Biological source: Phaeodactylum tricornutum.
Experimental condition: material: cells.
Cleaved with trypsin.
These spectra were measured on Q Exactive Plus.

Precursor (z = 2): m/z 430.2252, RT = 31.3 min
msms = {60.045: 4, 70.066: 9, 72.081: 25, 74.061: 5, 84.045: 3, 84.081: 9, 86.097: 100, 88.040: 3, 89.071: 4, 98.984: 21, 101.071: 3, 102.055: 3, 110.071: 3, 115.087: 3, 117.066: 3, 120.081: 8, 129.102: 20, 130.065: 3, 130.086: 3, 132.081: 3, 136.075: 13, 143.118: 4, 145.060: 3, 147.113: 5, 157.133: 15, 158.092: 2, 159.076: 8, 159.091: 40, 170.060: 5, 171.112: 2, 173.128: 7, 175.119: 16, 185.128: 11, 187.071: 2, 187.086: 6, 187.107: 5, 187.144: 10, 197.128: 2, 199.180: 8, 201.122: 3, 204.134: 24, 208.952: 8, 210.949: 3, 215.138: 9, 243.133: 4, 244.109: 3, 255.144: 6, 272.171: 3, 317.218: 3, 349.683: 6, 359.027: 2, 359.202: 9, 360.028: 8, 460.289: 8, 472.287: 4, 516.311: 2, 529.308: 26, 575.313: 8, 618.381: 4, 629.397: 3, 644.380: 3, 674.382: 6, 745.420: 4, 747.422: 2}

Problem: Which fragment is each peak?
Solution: y1 (175.119); y2 (272.171); y3 (359.202); y4 (472.287); y5 (529.308); b2 (145.060); y1-NH3 (158.092); y2-NH3 (255.144); y6-NH3 2+ (349.683); a1 (60.045); a2 (117.066); int GI-CO (143.118); int GI (171.112); int IS-CO (173.128); int IS (201.122); int GW (244.109); imm P (70.066); imm L/I (86.097); imm W (159.091)

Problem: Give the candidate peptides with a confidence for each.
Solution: SGWGISPR (prob. 99%)